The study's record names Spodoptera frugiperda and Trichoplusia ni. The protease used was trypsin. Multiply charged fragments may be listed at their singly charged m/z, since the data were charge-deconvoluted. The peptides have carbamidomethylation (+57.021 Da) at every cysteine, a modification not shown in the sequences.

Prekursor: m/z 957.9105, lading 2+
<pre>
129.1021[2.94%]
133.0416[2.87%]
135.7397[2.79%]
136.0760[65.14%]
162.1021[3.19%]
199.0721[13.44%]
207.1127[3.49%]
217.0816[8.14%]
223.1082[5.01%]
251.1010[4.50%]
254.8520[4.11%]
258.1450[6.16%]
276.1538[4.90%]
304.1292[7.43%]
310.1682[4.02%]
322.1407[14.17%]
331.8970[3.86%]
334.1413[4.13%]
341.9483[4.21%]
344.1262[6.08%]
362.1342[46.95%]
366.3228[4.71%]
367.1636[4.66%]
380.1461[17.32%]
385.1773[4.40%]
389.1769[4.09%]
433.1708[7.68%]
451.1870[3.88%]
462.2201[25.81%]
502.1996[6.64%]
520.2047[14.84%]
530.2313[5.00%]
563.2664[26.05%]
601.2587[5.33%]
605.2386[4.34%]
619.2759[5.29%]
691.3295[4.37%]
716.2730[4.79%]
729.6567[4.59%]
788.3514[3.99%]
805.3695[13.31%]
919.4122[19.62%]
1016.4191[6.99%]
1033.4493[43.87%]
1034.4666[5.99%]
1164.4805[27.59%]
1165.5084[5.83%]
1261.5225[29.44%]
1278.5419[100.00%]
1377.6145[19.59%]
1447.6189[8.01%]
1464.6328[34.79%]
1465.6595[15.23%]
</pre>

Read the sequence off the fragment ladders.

Since the precursor at m/z 957.9105 has charge 2+, its neutral mass is 1913.806 Da.

y series, reading in from the C-terminus, initial value water plus a proton (19.018):
y2 276.1538: +257.1360 = a gap consistent with A + W, or E + K, or R + T
y 462.2201: +186.0663 = a gap consistent with W, or A + D, or E + G
y 563.2664: +101.0463 = T
y 691.3295: +128.0631 = Q
y 805.3695: +114.0400 = N
y 919.4122: +114.0427 = N
y 1033.4493: +114.0371 = N
y 1164.4805: +131.0312 = M
y 1278.5419: +114.0614 = N
y 1377.6145: +99.0726 = V
y 1464.6328: +87.0183 = S
Remaining mass between the last y ion and MH+: 450.18 = a stretch of undetermined residues

b fragments, read from the N-terminus, starting with one proton (1.007):
b2 217.0816: +216.0743 = a gap consistent with D + T, or E + S
b3 380.1461: +163.0645 = Y
b4 451.1870: +71.0409 = A

Reading, N- to C-terminus: (216.0743 Da)YASVNMNNNQT(186.0663 Da)(257.1360 Da) (unresolved stretches are given as masses).

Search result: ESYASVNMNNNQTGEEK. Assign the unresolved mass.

216.0743 Da is ES, whose residues add up to 216.075.
186.0663 Da is GE, whose residues add up to 186.064.
257.1360 Da is EK, whose residues add up to 257.138.
Calculated mass 1913.806 Da; observed 1913.806 Da.

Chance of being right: 0.99
Peak identities: 129.1021 [y1-H2O]; 136.0760 [immonium Y]; 199.0721 [b2-H2O]; 217.0816 [b2]; 223.1082 [internal SY-CO]; 251.1010 [internal SY]; 258.1450 [y2-H2O]; 276.1538 [y2]; 304.1292 [internal SYA-H2O]; 322.1407 [internal SYA]; 362.1342 [b3-H2O]; 380.1461 [b3]; 433.1708 [b4-H2O]; 451.1870 [b4]; 462.2201 [y4]; 520.2047 [b5-H2O]; 563.2664 [y5]; 619.2759 [b6-H2O]; 691.3295 [y6]; 788.3514 [y7-NH3]; 805.3695 [y7]; 919.4122 [y8]; 1016.4191 [y9-NH3]; 1033.4493 [y9]; 1164.4805 [y10]; 1261.5225 [y11-NH3]; 1278.5419 [y11]; 1377.6145 [y12]; 1447.6189 [y13-NH3]; 1464.6328 [y13]